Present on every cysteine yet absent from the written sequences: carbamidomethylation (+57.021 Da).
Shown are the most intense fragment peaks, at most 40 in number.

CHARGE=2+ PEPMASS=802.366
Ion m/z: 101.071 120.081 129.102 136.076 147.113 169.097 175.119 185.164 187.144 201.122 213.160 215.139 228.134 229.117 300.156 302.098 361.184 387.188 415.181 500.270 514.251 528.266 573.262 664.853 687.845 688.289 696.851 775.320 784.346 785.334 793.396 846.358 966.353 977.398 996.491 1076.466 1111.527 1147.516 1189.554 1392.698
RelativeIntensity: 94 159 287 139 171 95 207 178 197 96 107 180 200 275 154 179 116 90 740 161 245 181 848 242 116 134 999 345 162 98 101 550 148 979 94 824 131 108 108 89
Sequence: IDADIVMASDPDADR
Probability: 0.75
Runners-up: IDADLVMASDPDADR [0.20]
Interpreted peaks for the first candidate: 175.119 y1 | 185.164 internal IV-CO | 201.122 a2 | 213.160 internal IV | 229.117 b2 | 300.156 b3 | 302.098 internal DAD | 361.184 y3 | 387.188 a4 | 415.181 b4 | 500.270 a5 | 528.266 b5 | 573.262 y5 | 688.289 y6 | 775.320 y7 | 846.358 y8 | 977.398 y9 | 1076.466 y10 | 1189.554 y11

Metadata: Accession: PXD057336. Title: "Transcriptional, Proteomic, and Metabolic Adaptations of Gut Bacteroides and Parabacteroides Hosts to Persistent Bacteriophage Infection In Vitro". Protease for the digest: trypsin. Data were collected with HCD fragmentation on Orbitrap Exploris 480.